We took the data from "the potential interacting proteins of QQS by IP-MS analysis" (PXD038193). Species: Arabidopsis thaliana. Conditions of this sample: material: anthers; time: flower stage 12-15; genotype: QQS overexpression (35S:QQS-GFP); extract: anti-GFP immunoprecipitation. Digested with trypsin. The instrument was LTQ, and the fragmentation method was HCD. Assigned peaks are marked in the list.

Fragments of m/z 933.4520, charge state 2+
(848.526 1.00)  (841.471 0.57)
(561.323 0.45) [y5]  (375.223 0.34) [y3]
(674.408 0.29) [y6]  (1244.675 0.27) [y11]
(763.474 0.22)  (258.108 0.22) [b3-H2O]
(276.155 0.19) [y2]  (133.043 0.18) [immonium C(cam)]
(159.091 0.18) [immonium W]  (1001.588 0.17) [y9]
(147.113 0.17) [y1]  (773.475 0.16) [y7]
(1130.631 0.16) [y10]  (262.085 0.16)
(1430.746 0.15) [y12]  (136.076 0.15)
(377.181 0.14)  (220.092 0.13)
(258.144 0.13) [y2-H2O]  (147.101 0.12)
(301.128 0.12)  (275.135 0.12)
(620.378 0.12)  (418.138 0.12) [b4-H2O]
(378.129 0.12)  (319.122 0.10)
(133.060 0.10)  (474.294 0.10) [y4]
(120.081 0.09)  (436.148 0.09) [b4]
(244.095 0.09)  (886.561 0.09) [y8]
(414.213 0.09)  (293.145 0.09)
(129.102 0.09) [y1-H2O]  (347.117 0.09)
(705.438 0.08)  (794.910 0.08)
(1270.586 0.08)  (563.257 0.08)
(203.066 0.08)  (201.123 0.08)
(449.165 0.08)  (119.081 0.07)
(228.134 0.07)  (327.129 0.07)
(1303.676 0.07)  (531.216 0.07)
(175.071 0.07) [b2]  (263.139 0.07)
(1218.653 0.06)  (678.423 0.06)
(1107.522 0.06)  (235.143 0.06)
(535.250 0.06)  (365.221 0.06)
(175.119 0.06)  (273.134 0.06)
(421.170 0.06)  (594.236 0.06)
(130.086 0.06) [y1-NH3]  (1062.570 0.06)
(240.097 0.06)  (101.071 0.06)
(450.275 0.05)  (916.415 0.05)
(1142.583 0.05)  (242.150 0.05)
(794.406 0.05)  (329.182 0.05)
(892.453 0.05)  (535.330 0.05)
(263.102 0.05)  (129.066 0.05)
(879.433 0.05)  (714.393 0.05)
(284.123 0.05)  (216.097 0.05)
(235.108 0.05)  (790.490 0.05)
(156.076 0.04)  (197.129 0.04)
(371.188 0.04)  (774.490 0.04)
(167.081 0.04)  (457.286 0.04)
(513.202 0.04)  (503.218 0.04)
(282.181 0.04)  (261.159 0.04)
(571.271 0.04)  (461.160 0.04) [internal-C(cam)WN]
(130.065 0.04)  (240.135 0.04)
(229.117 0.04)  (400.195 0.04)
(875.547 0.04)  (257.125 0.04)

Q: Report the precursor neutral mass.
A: 1864.889 Da; that is (m/z − 1.00728) times 2.

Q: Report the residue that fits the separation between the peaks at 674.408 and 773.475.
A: They sit 99.067 apart, and that matches valine (V) (residue mass 99.068).

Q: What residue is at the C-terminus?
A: Lysine, symbol K.

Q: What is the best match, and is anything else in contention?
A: SSTC(cam)WNEDLVISVVEK
P(correct): 0.99